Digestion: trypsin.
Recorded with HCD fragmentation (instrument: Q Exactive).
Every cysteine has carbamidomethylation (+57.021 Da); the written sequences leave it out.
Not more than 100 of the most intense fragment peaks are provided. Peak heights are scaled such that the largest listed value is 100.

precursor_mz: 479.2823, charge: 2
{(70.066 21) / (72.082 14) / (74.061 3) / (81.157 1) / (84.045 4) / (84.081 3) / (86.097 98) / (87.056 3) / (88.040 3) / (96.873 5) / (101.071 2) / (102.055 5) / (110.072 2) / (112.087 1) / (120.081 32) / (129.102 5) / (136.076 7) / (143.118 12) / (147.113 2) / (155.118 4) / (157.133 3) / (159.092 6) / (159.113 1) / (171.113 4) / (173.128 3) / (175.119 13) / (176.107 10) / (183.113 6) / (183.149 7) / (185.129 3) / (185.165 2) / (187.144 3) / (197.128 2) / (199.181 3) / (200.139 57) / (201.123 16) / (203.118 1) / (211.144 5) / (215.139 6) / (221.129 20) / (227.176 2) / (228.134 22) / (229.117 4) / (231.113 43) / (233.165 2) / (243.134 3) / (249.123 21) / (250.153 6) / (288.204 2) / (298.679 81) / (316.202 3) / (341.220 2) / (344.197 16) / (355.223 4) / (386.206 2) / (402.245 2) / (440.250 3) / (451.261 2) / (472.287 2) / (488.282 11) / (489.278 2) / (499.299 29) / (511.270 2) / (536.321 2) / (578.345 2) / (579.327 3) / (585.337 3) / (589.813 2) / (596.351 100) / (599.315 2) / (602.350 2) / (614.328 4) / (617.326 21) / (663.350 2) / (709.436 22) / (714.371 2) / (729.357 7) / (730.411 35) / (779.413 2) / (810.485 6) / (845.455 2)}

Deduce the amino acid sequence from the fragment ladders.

The precursor ion (m/z 479.2823, charge 2+) has a neutral mass of 956.550 Da.

y ladder from the C-terminus, baseline water + proton = 19.018:
y1 175.119: +156.101 = R
y3 402.245: +227.126 = maybe A + R, or L/I + N, or Q + V; order not shown
y4 499.299: +97.054 = P
y5 596.351: +97.052 = P
y6 709.436: +113.085 = L/I
y7 810.485: +101.049 = T
Final y -> MH+: 147.07 = F

Result: FTLPP{227.126}R, incomplete where a mass is shown. Any L could be I.

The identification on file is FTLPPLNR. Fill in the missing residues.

LN weighs 227.127, for the gap of 227.126.
Whole peptide: calculated 956.544 Da, measured 956.550.

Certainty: very high
Annotation: {"175.119": "y1", "402.245": "y3", "499.299": "y4", "250.153": "y4++", "596.351": "y5", "298.679": "y5++", "709.436": "y6", "355.223": "y6++", "810.485": "y7", "249.123": "b2", "579.327": "y5-NH3", "231.113": "b2-H2O", "344.197": "b3-H2O", "221.129": "a2", "183.149": "int. LP-CO", "187.144": "int. TL-CO", "197.128": "int. TL-H2O", "200.139": "int. LN-CO", "211.144": "int. LP", "215.139": "int. TL", "228.134": "int. LN", "70.066": "immonium P", "74.061": "immonium T", "86.097": "immonium L/I", "87.056": "immonium N", "112.087": "immonium R-NH3", "120.081": "immonium F"}